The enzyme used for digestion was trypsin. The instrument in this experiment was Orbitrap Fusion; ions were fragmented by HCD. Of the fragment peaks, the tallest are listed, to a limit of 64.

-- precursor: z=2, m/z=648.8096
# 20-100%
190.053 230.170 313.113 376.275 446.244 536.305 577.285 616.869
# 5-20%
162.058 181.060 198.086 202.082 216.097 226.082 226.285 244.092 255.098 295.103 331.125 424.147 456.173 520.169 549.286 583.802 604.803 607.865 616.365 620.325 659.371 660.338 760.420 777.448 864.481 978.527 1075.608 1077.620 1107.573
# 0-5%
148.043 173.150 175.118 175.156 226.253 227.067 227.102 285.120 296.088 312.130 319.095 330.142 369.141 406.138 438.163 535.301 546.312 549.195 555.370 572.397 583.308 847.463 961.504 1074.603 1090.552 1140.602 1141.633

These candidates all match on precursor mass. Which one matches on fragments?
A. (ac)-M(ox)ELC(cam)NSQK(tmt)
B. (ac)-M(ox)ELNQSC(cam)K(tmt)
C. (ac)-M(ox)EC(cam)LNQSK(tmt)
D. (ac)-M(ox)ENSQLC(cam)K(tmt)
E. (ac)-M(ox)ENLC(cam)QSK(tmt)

(ac)-M(ox)ENSQLC(cam)K(tmt), listed as D.

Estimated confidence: very strong
Peak assignments: y1 at 376.275; y2 at 536.305; y4 at 777.448; y5 at 864.481; y6 at 978.527; y7 at 1107.573; b1 at 190.053; b2 at 319.095; b4 at 520.169; y4-NH3 at 760.420; b2-CH4SO at 255.098; b3-CH4SO at 369.141; b4-CH4SO at 456.173; a1 at 162.058; internal SQ-H2O at 198.086; internal NS at 202.082; internal SQ at 216.097; internal EN-H2O at 226.082; internal EN at 244.092; internal NSQ-H2O at 312.130; internal ENS-H2O at 313.113; internal NSQ at 330.142; internal ENS at 331.125; intact tag at 230.170